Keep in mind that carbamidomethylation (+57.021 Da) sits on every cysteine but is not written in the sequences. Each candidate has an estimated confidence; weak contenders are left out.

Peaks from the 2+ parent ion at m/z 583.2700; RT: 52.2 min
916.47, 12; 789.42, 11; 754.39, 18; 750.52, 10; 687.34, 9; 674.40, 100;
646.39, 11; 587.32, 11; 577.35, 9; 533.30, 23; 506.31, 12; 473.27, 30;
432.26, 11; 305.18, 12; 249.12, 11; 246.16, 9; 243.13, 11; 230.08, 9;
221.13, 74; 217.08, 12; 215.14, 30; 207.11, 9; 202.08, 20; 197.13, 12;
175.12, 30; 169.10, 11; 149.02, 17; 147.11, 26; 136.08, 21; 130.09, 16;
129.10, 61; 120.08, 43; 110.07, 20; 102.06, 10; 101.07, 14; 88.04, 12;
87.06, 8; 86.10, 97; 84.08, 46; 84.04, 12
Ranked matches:
- NDM(ox)DPAFIAR, 0.99
Modifications: oxidation on M3
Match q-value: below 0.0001
Fragment annotation: y1 at 175.12; y2 at 246.16; y4 at 506.31; y5 at 577.35; y6 at 674.40; y7 at 789.42; b2 at 230.08; a1 at 87.06; a2 at 202.08; L/I immonium at 86.10; D immonium at 88.04; F immonium at 120.08

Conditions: Species: Schistosoma mansoni. Recorded for this sample: material: male posterior third (back end); time: adult, 45 days after mouse infection; sex: male. Proteins were subjected to digestion with trypsin.